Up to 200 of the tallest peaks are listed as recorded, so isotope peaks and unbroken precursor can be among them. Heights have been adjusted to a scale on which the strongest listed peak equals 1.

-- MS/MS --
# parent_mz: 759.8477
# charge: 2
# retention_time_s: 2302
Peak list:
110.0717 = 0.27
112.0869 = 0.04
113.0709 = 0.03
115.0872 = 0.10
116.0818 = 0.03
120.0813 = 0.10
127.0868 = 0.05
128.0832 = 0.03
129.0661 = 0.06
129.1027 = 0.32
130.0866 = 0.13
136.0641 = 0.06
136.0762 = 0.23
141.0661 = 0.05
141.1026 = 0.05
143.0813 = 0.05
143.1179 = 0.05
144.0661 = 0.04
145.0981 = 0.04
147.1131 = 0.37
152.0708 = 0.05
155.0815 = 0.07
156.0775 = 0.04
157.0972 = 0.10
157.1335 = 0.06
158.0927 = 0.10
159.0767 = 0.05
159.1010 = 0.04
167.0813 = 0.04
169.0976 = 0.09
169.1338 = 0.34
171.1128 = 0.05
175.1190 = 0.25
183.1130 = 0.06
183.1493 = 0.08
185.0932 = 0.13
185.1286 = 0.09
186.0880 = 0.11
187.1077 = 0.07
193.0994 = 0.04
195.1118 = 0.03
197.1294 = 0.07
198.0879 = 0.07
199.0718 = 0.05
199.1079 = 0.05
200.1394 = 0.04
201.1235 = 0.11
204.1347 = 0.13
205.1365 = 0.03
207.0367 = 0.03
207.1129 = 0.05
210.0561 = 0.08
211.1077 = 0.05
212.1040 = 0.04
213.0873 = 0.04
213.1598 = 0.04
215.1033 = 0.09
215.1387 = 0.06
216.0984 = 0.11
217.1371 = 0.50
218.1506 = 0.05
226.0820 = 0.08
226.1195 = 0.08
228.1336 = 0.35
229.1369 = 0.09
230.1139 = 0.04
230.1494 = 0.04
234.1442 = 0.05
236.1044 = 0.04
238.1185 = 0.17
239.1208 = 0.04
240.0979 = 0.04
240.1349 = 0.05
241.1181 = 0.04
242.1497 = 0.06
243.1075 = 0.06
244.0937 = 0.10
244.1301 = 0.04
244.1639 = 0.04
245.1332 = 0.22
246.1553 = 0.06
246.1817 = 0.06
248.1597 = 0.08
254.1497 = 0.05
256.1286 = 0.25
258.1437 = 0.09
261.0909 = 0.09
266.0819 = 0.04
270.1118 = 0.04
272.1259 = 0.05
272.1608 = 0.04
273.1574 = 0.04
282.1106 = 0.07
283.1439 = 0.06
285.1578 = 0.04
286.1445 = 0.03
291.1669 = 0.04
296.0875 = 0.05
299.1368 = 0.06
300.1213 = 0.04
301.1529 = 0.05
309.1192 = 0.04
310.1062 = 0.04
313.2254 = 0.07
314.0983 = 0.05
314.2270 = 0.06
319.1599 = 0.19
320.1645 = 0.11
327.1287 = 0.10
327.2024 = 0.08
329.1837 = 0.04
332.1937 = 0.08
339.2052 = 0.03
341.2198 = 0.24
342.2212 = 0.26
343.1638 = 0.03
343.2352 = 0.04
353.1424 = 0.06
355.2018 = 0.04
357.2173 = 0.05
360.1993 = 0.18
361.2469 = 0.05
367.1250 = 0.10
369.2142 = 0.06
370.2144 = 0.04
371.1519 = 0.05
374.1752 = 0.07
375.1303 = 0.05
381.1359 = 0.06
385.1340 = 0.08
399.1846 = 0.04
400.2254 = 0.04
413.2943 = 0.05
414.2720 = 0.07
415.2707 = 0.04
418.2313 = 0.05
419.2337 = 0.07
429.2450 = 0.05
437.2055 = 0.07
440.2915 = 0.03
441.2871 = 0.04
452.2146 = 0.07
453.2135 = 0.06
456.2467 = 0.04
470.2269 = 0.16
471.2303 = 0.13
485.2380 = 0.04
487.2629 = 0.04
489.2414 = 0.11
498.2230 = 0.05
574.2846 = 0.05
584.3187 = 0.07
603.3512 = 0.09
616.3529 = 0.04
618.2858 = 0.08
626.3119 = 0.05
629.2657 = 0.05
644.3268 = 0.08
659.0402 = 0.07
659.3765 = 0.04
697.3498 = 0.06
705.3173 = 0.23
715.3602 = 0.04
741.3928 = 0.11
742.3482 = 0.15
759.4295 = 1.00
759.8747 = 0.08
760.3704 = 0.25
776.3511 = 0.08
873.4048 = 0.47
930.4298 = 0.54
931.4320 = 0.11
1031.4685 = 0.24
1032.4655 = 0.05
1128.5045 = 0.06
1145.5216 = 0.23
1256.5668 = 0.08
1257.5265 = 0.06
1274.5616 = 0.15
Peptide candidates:
1) LMENTGPASEEGQR (99%)
Chemical formula: C60H99N19O25S; Theoretical neutral mass: 1517.6780 Da; Precursor mass error: +1.9 ppm; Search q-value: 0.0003; Measured neutral mass: 1517.681 Da; Residues whose order the peaks leave open: L1-M2, G12-Q13
Fragment ions: 112.0869 (R-NH3 immonium), 158.0927 (y1-NH3+), 175.1190 (y1+), 217.1371 (a2+), 226.1195 (int. GPA), 238.1185 (int. TGP-H2O), 239.1208 (int. TGP-H2O isotope), 245.1332 (b2+), 256.1286 (int. TGP), 360.1993 (y3+), 374.1752 (b3+), 437.2055 (y8++), 471.2303 (y4-H2O+), 489.2414 (y4+), 618.2858 (y5+), 629.2657 (b6-NH3+), 705.3173 (y6+), 776.3511 (y7+), 873.4048 (y8+), 930.4298 (y9+), 931.4320 (y9+ isotope), 1031.4685 (y10+), 1032.4655 (y10+ isotope), 1128.5045 (y11-NH3+), 1145.5216 (y11+), 1257.5265 (y12-NH3+), 1274.5616 (y12+)

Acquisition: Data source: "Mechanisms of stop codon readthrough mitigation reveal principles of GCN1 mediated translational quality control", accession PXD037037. The study covers Caenorhabditis elegans and Homo sapiens. Digested with trypsin. Instrument used: Q Exactive HF. Fragmentation used: HCD.